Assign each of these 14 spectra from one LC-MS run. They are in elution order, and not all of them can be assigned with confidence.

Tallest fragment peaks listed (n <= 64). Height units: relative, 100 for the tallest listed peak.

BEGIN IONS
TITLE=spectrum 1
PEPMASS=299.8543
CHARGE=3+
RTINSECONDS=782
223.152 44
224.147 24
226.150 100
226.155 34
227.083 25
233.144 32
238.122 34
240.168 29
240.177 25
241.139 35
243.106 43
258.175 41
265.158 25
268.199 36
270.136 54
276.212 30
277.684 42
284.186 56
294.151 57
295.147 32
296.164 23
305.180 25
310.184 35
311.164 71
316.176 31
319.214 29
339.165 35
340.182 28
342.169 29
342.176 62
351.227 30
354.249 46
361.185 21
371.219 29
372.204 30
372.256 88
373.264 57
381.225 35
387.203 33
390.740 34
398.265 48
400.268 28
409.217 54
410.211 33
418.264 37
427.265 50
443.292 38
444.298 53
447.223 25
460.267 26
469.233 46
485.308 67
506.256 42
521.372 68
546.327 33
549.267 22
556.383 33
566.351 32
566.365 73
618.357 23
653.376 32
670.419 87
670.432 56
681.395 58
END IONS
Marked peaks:
mz,ion
372.256,y3 +PKK
443.292,y4 +A
556.383,y5 +I
670.419,y6 +N
224.147,y6^3+
342.176,b3 +VQN
258.175,y2-NH3
354.249,y3-H2O
Top hit: VQNIAPKK, probability 90%
Theoretical neutral mass: 896.5444 Da; Protein: CR-type domain-containing protein (NEF87_000991, A0ABY6HMQ9); Measured neutral mass: 896.541 Da; Residues the ladder does not order: V1-Q2, P6-K8

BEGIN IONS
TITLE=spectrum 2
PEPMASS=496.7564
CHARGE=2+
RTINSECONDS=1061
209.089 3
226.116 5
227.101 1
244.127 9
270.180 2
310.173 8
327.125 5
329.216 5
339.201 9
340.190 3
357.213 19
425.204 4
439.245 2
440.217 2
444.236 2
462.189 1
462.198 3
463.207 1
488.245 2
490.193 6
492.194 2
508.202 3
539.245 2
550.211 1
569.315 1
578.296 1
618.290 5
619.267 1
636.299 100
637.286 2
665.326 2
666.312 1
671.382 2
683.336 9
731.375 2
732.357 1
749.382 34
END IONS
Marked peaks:
mz,ion
310.173,y2 +YK
425.204,y3 +D
539.245,y4 +N
636.299,y5 +P
749.382,y6 +I
439.245,y7^2+ +K
244.127,b2 +DK
357.213,b3 +I
683.336,b6 +PND
618.290,y5-H2O
619.267,y5-NH3
731.375,y6-H2O
732.357,y6-NH3
226.116,b2-H2O
227.101,b2-NH3
339.201,b3-H2O
340.190,b3-NH3
665.326,b6-H2O
666.312,b6-NH3
329.216,a3
488.245,precursor-NH3^2+
440.217,int. IPND
490.193,int. PNDY
Top hit: DKIPNDYK, probability 99%
Theoretical neutral mass: 991.4975 Da; Protein: FAD-binding PCMH-type domain-containing protein (NEF87_004856, A0ABY6I174); Measured neutral mass: 991.498 Da; Residues the ladder does not order: Y7-K8

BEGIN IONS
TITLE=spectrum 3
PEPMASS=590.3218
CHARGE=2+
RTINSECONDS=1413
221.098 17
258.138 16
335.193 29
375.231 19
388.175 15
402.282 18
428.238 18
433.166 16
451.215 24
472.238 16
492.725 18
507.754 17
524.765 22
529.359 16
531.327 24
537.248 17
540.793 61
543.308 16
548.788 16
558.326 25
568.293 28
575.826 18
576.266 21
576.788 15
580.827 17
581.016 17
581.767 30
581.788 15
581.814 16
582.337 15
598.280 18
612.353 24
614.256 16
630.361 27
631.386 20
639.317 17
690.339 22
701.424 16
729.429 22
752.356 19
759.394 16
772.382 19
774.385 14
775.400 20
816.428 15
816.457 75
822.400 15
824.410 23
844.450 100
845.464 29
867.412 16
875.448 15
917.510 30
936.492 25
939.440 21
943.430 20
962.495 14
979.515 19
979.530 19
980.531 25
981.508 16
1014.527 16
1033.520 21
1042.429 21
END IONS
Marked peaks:
mz,ion
402.282,y3 +VRK
531.327,y4 +E
816.457,y7 +GEV
979.515,y8 +Y
540.793,y9^2+ +T
1033.520,b9
962.495,y8-NH3
581.814,precursor-NH3^2+
Top hit: VTYGEVEVRK, probability 99%
Theoretical neutral mass: 1178.6295 Da; Protein: Peptide chain release factor subunit 1 (prf1, A0ABY6HU02); Measured neutral mass: 1178.629 Da; Residues the ladder does not order: G4-V6, V8-R9

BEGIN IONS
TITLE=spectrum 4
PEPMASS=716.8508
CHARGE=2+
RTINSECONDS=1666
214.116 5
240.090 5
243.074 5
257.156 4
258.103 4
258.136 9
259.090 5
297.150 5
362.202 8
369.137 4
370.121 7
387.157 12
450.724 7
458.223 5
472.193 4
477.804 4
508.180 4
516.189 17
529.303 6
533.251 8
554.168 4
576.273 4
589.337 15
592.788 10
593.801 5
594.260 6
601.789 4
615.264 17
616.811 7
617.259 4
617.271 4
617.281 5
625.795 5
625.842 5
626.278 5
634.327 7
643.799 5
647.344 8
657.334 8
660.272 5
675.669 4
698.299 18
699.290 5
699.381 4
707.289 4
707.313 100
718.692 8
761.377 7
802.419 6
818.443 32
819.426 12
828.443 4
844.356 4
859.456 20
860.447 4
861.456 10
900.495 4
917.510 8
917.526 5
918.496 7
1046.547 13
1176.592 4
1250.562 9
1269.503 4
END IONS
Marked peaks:
mz,ion
362.202,y3 +SQK
589.337,y5 +IN
818.443,y7 +TQ
917.510,y8 +V
1046.547,y9 +E
387.157,b3 +[Acetyl]-SQE
516.189,b4 +E
615.264,b5 +V
844.356,b7 +TQ
699.381,y6-H2O
900.495,y8-NH3
369.137,b3-H2O
370.121,b3-NH3
698.299,b6-H2O
699.290,b6-NH3
458.223,int. EVTQ
Top hit: [Acetyl]-SQEEVTQINSQK, probability 90%
Theoretical neutral mass: 1431.6842 Da; Protein: Chromosome partition protein Smc (NEF87_003143, A0ABY6HTL7); Measured neutral mass: 1431.687 Da; Residues the ladder does not order: S1-E3, T6-Q7, I8-N9, S10-K12

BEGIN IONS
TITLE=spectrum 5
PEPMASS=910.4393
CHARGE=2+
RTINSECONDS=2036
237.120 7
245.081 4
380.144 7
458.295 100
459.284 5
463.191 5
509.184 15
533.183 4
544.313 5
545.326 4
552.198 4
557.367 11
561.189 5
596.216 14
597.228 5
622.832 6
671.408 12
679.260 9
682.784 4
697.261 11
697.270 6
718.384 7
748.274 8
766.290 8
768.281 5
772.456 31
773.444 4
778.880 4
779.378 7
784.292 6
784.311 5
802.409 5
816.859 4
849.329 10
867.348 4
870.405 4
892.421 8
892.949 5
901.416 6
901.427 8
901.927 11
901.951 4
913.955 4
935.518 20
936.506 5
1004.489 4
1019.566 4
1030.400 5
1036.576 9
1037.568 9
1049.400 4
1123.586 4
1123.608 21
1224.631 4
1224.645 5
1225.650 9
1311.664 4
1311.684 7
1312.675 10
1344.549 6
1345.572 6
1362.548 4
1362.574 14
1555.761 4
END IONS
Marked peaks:
mz,ion
458.295,y4
557.367,y5 +V
671.408,y6 +N
772.456,y7 +T
935.518,y8 +Y
1036.576,y9 +T
1123.608,y10 +S
1224.645,y11 +T
1311.684,y12 +S
1555.761,y14 +DE
380.144,b3 +TYD
509.184,b4 +E
596.216,b5 +S
697.270,b6 +T
784.292,b7 +S
1362.574,b12
679.260,b6-H2O
766.290,b7-H2O
867.348,b8-H2O
1030.400,b9-H2O
1344.549,b12-H2O
237.120,a2
901.427,precursor-H2O^2+
901.927,precursor-NH3^2+
Top hit: TYDESTSTYTNVPITK, probability 99%
Theoretical neutral mass: 1818.8523 Da; Protein: Uncharacterized protein (NEF87_001679, A0ABY6HS53); Measured neutral mass: 1818.864 Da; Residues the ladder does not order: T1-Y2, P13-K16

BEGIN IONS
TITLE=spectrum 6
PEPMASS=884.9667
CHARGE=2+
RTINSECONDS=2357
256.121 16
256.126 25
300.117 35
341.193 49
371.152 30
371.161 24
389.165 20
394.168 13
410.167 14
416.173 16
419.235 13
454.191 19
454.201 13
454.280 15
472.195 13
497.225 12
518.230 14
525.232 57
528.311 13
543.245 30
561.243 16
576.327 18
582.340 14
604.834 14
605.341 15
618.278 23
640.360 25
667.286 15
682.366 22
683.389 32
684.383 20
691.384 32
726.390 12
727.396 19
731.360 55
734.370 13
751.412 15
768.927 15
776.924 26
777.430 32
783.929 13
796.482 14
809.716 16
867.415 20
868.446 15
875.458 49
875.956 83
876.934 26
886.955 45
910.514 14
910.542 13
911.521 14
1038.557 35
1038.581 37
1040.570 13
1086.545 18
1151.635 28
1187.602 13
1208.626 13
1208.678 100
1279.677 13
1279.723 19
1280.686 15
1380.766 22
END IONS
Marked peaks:
mz,ion
341.193,y3 +HGK
454.280,y4 +L
582.340,y5 +Q
683.389,y6 +T
796.482,y7 +L
910.514,y8 +N
1038.581,y9 +Q
1151.635,y10 +L
576.327,y10^2+
1208.678,y11 +G
604.834,y11^2+
1279.723,y12 +A
640.360,y12^2+
1380.766,y13 +T
726.390,y14^2+ +A
776.924,y15^2+ +T
389.165,b4
561.243,b6 +TA
618.278,b7 +G
731.360,b8 +L
1086.545,b11 +QNL
1187.602,b12 +T
682.366,y13-NH3^2+
300.117,b3-H2O
371.152,b4-H2O
472.195,b5-H2O
543.245,b6-H2O
875.956,precursor-H2O^2+
605.341,y11^2+ 13C
777.430,y15^2+ 13C
911.521,y8 13C
Top hit: DTTATAGLQNLTQLHGK, probability 99%
Theoretical neutral mass: 1767.9115 Da; Protein: Bifunctional purine biosynthesis protein PurH (NEF87_001437, A0ABY6HNS5); Measured neutral mass: 1767.919 Da; Residues the ladder does not order: D1-T2, H15-K17

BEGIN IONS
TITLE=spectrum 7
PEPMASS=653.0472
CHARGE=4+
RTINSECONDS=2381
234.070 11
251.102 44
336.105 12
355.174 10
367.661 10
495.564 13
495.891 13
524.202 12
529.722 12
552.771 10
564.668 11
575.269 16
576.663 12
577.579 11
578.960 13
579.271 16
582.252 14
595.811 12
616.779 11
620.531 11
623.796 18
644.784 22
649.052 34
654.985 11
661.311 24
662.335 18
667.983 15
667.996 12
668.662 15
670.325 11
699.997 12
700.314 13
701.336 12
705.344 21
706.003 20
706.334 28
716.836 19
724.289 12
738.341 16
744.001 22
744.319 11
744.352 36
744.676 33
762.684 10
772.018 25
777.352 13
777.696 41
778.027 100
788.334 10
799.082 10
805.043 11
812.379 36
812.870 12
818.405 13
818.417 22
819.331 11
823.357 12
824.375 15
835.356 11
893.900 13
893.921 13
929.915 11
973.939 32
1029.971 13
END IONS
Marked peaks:
mz,ion
661.311,y11^2+
812.379,y14^2+ +SSQ
893.900,y15^2+ +Y
823.357,b7
716.836,y12-NH3^2+
Top hit: YLDC[Carbamidomethyl]LSAYSSQNMGHC[Carbamidomethyl]HPEIVK, probability 60%
Measured neutral mass: 2608.160 Da

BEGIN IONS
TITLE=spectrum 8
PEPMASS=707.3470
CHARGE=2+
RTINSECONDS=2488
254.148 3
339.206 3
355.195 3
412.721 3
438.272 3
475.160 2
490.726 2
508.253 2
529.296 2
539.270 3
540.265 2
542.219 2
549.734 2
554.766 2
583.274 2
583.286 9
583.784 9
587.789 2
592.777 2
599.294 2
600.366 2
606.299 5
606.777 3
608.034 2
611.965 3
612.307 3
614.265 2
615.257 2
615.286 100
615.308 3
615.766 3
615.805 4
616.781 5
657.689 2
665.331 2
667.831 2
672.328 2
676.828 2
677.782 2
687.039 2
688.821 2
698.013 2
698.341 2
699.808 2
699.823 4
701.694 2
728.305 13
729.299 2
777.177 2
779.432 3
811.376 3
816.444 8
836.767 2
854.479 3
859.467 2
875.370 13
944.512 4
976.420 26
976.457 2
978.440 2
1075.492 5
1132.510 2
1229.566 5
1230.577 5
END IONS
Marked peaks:
mz,ion
614.265,y4
728.305,y5 +N
875.370,y6 +F
976.420,y7 +T
1075.492,y8 +V
1132.510,y9 +G
1229.566,y10 +P
615.286,y10^2+
339.206,b4
438.272,b5 +V
811.376,y6-CH4SO
583.286,y10-CH4SO^2+
606.777,y10-NH3^2+
698.341,precursor-H2O^2+
254.148,int. PGV
583.784,y10-CH4SO^2+ 13C
1230.577,y10 13C
Top hit: ALPGVTFNEM[Oxidation]YR, probability 99%
Theoretical neutral mass: 1412.6758 Da; Protein: Dihydromethanophenazine:CoB--CoM heterodisulfide reductase subunit D (NEF87_004857, A0ABY6HYH4); Measured neutral mass: 1412.679 Da; Residues the ladder does not order: A1-L2, E9-R12

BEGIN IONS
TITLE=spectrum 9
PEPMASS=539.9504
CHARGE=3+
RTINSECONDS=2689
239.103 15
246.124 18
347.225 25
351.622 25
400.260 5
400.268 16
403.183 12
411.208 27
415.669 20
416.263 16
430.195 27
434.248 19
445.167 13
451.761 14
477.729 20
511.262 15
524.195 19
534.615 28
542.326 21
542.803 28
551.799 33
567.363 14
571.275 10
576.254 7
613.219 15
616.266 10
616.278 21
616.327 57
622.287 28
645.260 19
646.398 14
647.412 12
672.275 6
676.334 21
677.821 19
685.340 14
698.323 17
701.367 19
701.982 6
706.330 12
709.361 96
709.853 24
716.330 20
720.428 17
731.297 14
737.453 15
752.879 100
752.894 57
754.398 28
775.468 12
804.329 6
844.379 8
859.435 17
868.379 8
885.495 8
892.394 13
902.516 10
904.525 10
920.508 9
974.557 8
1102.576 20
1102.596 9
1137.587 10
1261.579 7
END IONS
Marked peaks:
mz,ion
400.268,y3 +RPK
646.398,y5 +FV
902.516,y7 +QQ
451.761,y7^2+
1102.596,y9 +EA
551.799,y9^2+
616.327,y10^2+ +E
709.361,y11^2+ +W
752.879,y12^2+ +S
716.330,b6
844.379,b7 +Q
885.495,y7-NH3
542.803,y9-H2O^2+
698.323,b6-H2O
445.167,int. WEE
Top hit: ISWEEAQQFVRPK, probability 99%
Theoretical neutral mass: 1616.8311 Da; Protein: Ketoisovalerate oxidoreductase subunit VorA (NEF87_002421, A0ABY6HRK0); Measured neutral mass: 1616.829 Da; Residues the ladder does not order: E5-A6, F9-V10, R11-K13

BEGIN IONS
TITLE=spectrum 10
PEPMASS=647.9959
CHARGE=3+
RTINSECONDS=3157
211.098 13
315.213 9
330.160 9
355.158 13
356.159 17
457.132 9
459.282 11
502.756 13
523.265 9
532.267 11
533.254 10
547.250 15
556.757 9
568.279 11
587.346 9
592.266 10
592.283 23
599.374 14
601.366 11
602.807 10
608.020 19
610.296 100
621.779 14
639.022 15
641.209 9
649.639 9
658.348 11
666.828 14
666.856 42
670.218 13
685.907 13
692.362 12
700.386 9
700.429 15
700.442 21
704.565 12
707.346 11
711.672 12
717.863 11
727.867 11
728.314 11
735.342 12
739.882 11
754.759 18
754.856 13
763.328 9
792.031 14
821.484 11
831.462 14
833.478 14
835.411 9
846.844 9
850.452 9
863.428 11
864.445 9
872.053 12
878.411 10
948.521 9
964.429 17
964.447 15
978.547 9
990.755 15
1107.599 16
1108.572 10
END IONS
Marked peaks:
mz,ion
587.346,y6
700.429,y7 +I
831.462,y8 +M
978.547,y9 +F
1107.599,y10 +E
666.856,y12^2+ +PQ
523.265,b6
610.296,b7 +S
707.346,b8 +P
835.411,b9 +Q
964.447,b10 +E
621.779,b12^2+ +FM
658.348,y12-NH3^2+
592.283,b7-H2O
547.250,b11-H2O^2+
Top hit: HAGGSLSPQEFMIQAIGAK, probability 90%
Theoretical neutral mass: 1940.9778 Da; Protein: Enolase (eno, A0ABY6HQ76); Measured neutral mass: 1940.966 Da; Residues the ladder does not order: H1-L6, Q14-K19

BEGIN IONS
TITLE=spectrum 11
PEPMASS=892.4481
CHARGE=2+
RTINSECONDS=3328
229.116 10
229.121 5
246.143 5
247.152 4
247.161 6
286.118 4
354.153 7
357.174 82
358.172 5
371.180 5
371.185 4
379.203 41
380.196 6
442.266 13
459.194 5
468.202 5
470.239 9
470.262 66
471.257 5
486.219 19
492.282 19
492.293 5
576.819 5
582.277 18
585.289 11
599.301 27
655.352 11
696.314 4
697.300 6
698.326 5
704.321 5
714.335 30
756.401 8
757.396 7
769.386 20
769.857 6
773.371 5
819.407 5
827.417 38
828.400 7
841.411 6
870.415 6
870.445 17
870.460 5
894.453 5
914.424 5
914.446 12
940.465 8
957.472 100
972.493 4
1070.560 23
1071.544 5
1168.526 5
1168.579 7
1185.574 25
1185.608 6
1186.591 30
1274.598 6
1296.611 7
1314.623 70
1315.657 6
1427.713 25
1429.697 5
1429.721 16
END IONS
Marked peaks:
mz,ion
379.203,y3 +MTK
492.282,y4 +I
655.352,y5 +Y
756.401,y6 +T
870.445,y7 +N
957.472,y8 +S
1070.560,y9 +I
1185.574,y10 +D
1314.623,y11 +E
1427.713,y12 +I
229.116,b2 +[Acetyl]-SV
357.174,b3 +Q
470.262,b4 +I
599.301,b5 +E
714.335,b6 +D
827.417,b7 +I
914.446,b8 +S
470.239,y8-H2O^2+
1168.579,y10-NH3
1296.611,y11-H2O
769.386,y13-H2O^2+
819.407,y14-NH3^2+
582.277,b5-NH3
696.314,b6-H2O
697.300,b6-NH3
1274.598,b11-H2O
442.266,a4
486.219,int. QIED
Top hit: [Acetyl]-SVQIEDISNTYIMTK, probability 99%
Theoretical neutral mass: 1782.8710 Da; Protein: DZANK-type domain-containing protein (NEF87_000704, A0ABY6HPD2); Measured neutral mass: 1782.882 Da; Residues the ladder does not order: S1-V2, M13-K15

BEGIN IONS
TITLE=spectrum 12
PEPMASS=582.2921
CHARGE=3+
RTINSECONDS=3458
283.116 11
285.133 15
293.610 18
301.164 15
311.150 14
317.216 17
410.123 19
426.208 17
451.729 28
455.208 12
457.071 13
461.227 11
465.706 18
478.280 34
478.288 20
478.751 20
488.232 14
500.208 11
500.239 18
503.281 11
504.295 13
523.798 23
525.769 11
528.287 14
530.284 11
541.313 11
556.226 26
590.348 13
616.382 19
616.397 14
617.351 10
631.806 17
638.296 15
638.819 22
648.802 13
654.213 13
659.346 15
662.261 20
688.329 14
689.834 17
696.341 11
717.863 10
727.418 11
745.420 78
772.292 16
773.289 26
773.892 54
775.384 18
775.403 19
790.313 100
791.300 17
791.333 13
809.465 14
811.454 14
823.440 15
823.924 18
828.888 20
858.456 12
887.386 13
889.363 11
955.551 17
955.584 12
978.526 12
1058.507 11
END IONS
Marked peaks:
mz,ion
317.216,y3 +VAK
616.382,y5 +LW
745.420,y6 +E
955.551,y8 +PI
478.280,y8^2+
285.133,b2 +FH
790.313,b6
727.418,y6-H2O
772.292,b6-H2O
773.289,b6-NH3
455.208,int. DPIE
Top hit: FHENFDPIELWVAK, probability 90%
Theoretical neutral mass: 1743.8621 Da; Protein: Peptidase S8/S53 domain-containing protein (NEF87_003730, A0ABY6HVC0); Measured neutral mass: 1743.854 Da; Residues the ladder does not order: F1-H2, E3-D6, P7-I8, L10-W11, V12-K14

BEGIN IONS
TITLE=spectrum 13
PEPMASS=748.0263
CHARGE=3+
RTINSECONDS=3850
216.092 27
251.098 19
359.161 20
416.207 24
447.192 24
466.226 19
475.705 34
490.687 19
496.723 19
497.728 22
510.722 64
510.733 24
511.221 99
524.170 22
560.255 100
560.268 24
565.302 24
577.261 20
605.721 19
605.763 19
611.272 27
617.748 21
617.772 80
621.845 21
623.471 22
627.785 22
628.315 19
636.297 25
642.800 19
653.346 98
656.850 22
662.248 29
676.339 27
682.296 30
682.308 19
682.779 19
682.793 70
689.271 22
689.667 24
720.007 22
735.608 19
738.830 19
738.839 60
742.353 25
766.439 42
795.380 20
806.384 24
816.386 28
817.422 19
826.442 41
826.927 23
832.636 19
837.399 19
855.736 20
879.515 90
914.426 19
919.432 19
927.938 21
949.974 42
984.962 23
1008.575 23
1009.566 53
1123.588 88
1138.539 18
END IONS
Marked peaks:
mz,ion
653.346,y5
766.439,y6 +I
879.515,y7 +L
1008.575,y8 +E
1123.588,y9 +D
826.442,y14^2+
676.339,y17^3+ +EM[Oxidation]V
510.722,b10^2+
560.255,b11^2+ +V
617.772,b12^2+ +D
682.296,b13^2+ +E
738.839,b14^2+ +L
795.380,b15^2+ +I
817.422,y14-H2O^2+
837.399,b16-NH3^2+
742.353,precursor-NH3^3+
447.192,int. AEM[Oxidation]V
Top hit: SGAEM[Oxidation]VSRDAVDELITYLEK, probability 90%
Theoretical neutral mass: 2241.0835 Da; Protein: Archaeal histone A (NEF87_003109, A0ABY6HTI7); Measured neutral mass: 2241.057 Da; Residues the ladder does not order: S1-A3, E4-V6, S7-A10, T16-K20

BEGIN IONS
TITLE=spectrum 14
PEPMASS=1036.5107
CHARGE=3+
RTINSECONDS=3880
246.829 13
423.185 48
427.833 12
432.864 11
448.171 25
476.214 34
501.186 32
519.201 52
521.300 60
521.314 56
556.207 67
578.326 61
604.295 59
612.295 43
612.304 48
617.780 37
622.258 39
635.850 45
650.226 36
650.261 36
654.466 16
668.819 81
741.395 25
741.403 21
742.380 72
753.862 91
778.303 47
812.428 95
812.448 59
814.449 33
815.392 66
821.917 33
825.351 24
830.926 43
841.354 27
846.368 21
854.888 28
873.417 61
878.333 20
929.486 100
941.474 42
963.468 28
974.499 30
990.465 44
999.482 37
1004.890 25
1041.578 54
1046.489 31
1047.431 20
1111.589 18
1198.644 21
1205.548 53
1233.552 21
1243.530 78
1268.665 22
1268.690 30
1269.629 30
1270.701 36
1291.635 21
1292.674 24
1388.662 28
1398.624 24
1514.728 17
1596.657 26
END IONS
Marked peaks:
mz,ion
521.314,y4
578.326,y5 +G
741.395,y6 +Y
812.428,y7 +A
1268.665,y12
830.926,y16^2+
448.171,b5
519.201,b6 +A
778.303,b8 +MQ
1233.552,b13
821.917,y16-H2O^2+
929.486,y18-NH3^2+
501.186,b6-H2O
1205.548,a13
423.185,int. TGYT
Top hit: DASSSAMQVEGGIITGYTAASAVQAYGFNIK, probability 90%
Theoretical neutral mass: 3106.4917 Da; Protein: Flagellin (NEF87_004452, A0ABY6HXB8); Measured neutral mass: 3106.510 Da; Residues the ladder does not order: D1-S5, M7-Q8, V9-I13, I14-T15, G16-A19, A20-Q24, F28-K31

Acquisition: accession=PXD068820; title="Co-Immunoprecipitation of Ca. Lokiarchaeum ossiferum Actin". The sample derives from Candidatus Lokiarchaeum ossiferum. Recorded for this sample: material: formaldehyde-crosslinked cell lysate; treatment: IgG beads (control); extract: immunoprecipitation, on-bead digest. Protease used: trypsin. Mass spectrometer used: timsTOF HT.